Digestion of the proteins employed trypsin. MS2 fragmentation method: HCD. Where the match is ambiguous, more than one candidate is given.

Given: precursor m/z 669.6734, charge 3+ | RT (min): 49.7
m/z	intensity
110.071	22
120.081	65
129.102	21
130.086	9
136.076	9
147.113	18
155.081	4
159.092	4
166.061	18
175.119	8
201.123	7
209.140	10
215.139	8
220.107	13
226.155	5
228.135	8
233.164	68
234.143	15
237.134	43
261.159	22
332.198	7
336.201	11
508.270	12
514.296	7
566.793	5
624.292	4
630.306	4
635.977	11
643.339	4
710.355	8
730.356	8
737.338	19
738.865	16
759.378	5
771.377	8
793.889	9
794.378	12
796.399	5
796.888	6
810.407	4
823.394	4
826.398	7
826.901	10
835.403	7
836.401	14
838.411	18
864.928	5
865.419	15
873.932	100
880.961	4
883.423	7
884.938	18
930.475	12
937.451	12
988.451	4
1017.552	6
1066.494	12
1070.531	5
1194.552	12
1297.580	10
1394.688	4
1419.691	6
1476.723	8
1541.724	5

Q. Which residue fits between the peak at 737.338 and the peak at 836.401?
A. The difference is 99.063, which corresponds to valine (V), residue mass 99.068.

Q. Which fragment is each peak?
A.
175.119 y1
508.270 y3
737.338 y5
836.401 y6
937.451 y7
1066.494 y8
1194.552 y9
1419.691 y11
710.355 y11(2+)
1476.723 y12
738.865 y12(2+)
838.411 y14(2+)
873.932 y15(2+)
930.475 y16(2+)
261.159 b2
332.198 b3
730.356 y12-NH3(2+)
793.889 y13-H2O(2+)
794.378 y13-NH3(2+)
864.928 y15-H2O(2+)
865.419 y15-NH3(2+)
233.164 a2
155.081 internal GP
201.123 internal TV
226.155 internal PK
120.081 immonium F
159.092 immonium W

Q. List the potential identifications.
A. FIAAQGPKQETVNDFWR
Estimated probability: 99%

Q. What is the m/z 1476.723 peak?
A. The m/z 1476.723 peak is y12, meaning the last 12 residues (GPKQETVNDFWR), charge 1+.

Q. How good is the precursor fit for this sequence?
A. With a calculated m/z of 669.6743, the error comes to -1.3 ppm.

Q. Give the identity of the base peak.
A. The peak at m/z 873.932 is assigned to y15(2+), which represents the last 15 residues (AAQGPKQETVNDFWR), charge 2+.

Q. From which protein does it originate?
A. Receptor-type tyrosine-protein phosphatase epsilon (PTPRE, P23469, Homo sapiens), residues 204 to 220; it is shared, with other genes numbering 1.